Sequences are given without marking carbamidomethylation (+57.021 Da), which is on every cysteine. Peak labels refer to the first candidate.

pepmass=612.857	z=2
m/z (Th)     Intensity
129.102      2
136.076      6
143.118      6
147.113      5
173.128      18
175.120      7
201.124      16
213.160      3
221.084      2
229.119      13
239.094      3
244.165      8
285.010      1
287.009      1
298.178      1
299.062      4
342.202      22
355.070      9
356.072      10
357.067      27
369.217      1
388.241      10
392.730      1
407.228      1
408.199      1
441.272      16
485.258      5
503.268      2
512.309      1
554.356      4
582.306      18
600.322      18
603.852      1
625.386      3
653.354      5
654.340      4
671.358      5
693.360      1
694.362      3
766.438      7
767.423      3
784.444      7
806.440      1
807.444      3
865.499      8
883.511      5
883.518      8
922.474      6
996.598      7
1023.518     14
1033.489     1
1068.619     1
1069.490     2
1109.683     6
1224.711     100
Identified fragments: 175.120 -> y1+ | 201.124 -> a2+ | 229.119 -> b2+ | 342.202 -> b3+ | 388.241 -> y3+ | 392.730 -> y7++ | 441.272 -> b4+ | 485.258 -> y4-H2O+ | 503.268 -> y4+ | 554.356 -> b5+ | 600.322 -> y5+ | 603.852 -> prec-H2O++ | 625.386 -> b6+ | 654.340 -> y6-NH3+ | 671.358 -> y6+ | 767.423 -> y7-NH3+ | 784.444 -> y7+ | 883.511 -> y8+ | 996.598 -> y9+ | 1109.683 -> y10+ | 1224.711 -> prec+
Proposed sequence: DIIVLAPN[Deamidated]GRR (probable, 95%)
Formula: C53H93N17O16
Calculated mass: 1223.6986 Da
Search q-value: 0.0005
Observed mass: 1223.699 Da
Residues whose order the peaks leave open: G9-R10

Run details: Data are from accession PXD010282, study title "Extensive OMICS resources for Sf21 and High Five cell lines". Species in the dataset: Spodoptera frugiperda and Trichoplusia ni. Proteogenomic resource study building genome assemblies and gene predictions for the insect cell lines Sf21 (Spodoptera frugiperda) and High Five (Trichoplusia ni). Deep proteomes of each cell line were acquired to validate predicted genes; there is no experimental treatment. Conditions of this sample: strain: High Five; material: cells; extract: tryptic peptides, high pH reversed-phase prefractionated; method: MaxQuant Andromeda peak list, HCD FTMS. The proteins underwent trypsin digestion. Fragments with a clear isotope pattern were recalculated as singly charged ions.